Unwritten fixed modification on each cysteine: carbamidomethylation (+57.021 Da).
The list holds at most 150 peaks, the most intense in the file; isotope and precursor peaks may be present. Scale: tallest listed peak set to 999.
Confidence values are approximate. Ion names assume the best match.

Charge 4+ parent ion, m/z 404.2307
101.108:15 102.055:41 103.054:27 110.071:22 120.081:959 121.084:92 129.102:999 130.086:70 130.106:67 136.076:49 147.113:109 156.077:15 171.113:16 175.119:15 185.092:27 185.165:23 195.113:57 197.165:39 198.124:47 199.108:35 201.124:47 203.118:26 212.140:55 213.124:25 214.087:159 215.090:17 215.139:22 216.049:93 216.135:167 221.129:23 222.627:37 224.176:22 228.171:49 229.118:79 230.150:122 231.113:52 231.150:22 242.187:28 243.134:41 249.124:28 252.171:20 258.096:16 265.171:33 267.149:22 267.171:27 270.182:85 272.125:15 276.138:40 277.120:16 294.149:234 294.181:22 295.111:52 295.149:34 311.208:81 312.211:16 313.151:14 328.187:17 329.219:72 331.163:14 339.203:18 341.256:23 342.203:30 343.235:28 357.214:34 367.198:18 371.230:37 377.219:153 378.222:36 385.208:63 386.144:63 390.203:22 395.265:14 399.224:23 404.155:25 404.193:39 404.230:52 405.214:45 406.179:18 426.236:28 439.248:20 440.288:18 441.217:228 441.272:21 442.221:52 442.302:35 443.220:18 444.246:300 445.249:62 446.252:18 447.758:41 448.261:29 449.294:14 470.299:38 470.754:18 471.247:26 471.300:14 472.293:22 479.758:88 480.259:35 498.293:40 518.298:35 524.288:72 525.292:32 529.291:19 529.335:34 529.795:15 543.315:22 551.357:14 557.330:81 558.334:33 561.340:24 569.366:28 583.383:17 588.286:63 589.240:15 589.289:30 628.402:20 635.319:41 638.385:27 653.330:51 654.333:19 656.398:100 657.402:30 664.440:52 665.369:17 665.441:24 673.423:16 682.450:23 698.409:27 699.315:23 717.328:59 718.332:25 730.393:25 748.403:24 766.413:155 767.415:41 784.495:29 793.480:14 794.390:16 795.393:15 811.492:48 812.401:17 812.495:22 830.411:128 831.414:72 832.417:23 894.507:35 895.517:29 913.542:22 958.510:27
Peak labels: 101.108 immonium K, 102.055 immonium E, 120.081 immonium F, 121.084 immonium F M+1, 129.102 y1-H2O, 130.086 y1-NH3, 130.106 y1-H2O M+1, 147.113 y1, 198.124 b2-H2O, 199.108 b2-NH3, 201.124 int(LD-CO), 215.139 int(LE-CO), 216.135 b2, 222.627 b4(2+), 228.171 int(VK), 229.118 int(LD), 230.150 y2-CH4SO, 231.150 y2-CH4SO M+1, 242.187 int(KL), 243.134 int(LE), 267.149 int(FF-CO), 276.138 y2-H2O, 277.120 y2-NH3, 294.149 y2, 295.111 int(FM[+15.9949]), 295.149 int(FF), 311.208 b3-H2O, 312.211 b3-H2O M+1, 328.187 int(DLV), 329.219 b3, 341.256 int(LVK), 342.203 int(LDL), 357.214 int(KLD), 371.230 int(KLE), 377.219 y3-CH4SO, 378.222 y3-CH4SO M+1, 390.203 int(LEF), 404.230 p(4+), 426.236 b4-H2O, 440.288 b8-H2O(2+), 441.217 y3, 441.272 int(LDLV), 442.221 y3 M+1, 443.220 y3 M+2, 444.246 b4, 445.249 b4 M+1, 446.252 b4 M+2, 447.758 y7-CH4SO(2+), 448.261 y7-CH4SO(2+) M+1, 449.294 b8(2+), 470.299 int(KLDL), 470.754 y7-H2O(2+), 471.247 y7-NH3(2+), 471.300 int(KLDL) M+1, 479.758 y7(2+), 480.259 y7(2+) M+1, 518.298 int(KLEF), 524.288 y4-CH4SO, 525.292 y4-CH4SO M+1, 529.291 y8(2+), 529.335 a5, 529.795 y8(2+) M+1, 557.330 b5, 558.334 b5 M+1, 588.286 y4, 589.289 y4 M+1, 628.402 a6, 638.385 b6-H2O, 653.330 y5-CH4SO, 654.333 y5-CH4SO M+1, 656.398 b6, 657.402 b6 M+1, 699.315 y5-H2O, 717.328 y5, 718.332 y5 M+1, 766.413 y6-CH4SO, 767.415 y6-CH4SO M+1, 784.495 b7, 812.401 y6-H2O, 830.411 y6, 831.414 y6 M+1, 832.417 y6 M+2, 894.507 y7-CH4SO, 895.517 y7-CH4SO M+1, 958.510 y7
Match: SKLDLVKLEFFM[+15.9949]K [near certain]
Modifications: oxidation on M12
Calculated monoisotopic mass: 1612.8899 Da
Precursor error: +2.4 ppm
Bonds covered: 11 of 12
Precursor neutral mass: 1612.894 Da
Residues whose order the peaks leave open: S1-K2

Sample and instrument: The sample derives from Borreliella burgdorferi. Recorded for this sample: run type: fraction series; strain: B31-5A4; extract: total proteome, high pH reversed-phase fractionation; fraction: fraction 6.